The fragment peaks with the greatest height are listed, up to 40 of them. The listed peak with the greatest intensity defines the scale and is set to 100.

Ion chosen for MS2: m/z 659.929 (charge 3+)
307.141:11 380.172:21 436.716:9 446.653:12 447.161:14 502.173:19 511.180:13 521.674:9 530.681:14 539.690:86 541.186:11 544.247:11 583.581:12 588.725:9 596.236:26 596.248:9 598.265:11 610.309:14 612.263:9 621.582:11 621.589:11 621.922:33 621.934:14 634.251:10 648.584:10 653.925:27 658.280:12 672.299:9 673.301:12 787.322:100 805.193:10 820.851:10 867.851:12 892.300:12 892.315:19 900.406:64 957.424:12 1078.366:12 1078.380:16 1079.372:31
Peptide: DQREEELGEY[Phospho]Y[Phospho]MKK
Match confidence: 0.90
Modifications: phosphorylation on Y10 and phosphorylation on Y11 | Theoretical neutral mass: 1976.7628 Da | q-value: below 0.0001 | Protein's organism: Homo sapiens | Residues the ladder does not order: R3-E5, Y10-K14
Interpreted peaks: 446.653 (y5(2+)), 502.173 (y6-18(2+)), 511.180 (y6(2+)), 530.681 (y7-18(2+)), 539.690 (y7(2+)), 596.236 (y8(2+)), 621.589 (y13(3+)), 653.925 (precursor-18(3+)), 658.280 (b5), 787.322 (b6), 867.851 (y12(2+)), 892.315 (y5), 900.406 (b7), 957.424 (b8), 1078.366 (y7)

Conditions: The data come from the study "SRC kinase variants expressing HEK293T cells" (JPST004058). The biological source of the sample is Homo sapiens. Recorded for this sample: strain: HEK293T; material: cell lysate; extract: TiO2 phosphopeptide enrichment. Enzyme used for proteolysis: trypsin.